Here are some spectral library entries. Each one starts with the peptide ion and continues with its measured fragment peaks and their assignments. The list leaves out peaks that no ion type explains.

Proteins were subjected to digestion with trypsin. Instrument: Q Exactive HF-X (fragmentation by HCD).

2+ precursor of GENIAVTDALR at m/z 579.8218
112.088=5 imm. R-NH3
159.079=12 a2
173.131=5 int(VT-CO)
175.122=6 y1
183.115=4 int(VT-H2O)
187.074=23 b2
200.142=21 int(NI-CO)
201.126=5 int(VT)
228.137=7 int(NI)
273.122=5 a3
283.106=4 b3-H2O
301.118=44 b3
359.245=13 y3
386.208=14 a4
414.202=7 b4
457.243=5 y4-NH3
474.274=6 y4
485.239=4 b5
575.322=32 y5
674.391=45 y6
745.429=100 y7
858.518=13 y8
972.559=7 y9
Reliability: 90%

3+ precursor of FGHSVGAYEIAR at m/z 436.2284
102.057=10 imm. E
110.073=9 imm. H
120.082=21 imm. F
136.077=100 imm. Y
175.121=23 y1
229.133=6 y2-NH3
246.159=20 y2
265.121=6 int(YE-CO)
293.117=6 int(YE)
342.160=4 b3
359.244=43 y3
429.192=4 b4
470.279=12 y4-H2O
488.289=47 y4
585.283=6 b6
628.327=6 a7
638.311=9 b7-H2O
651.353=13 y5
656.323=17 b7
819.387=4 b8
Reliability: 99%

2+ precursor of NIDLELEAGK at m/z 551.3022
102.056=11 imm. E
129.104=43 y1-H2O
130.088=7 y1-NH3
147.115=13 y1
200.142=100 a2
228.137=18 b2
275.174=17 y3
343.165=10 b3
358.164=10 int(DLE)
404.219=9 y4
517.305=11 y5
646.349=10 y6
759.435=13 y7
874.463=55 y8
Reliability: 99%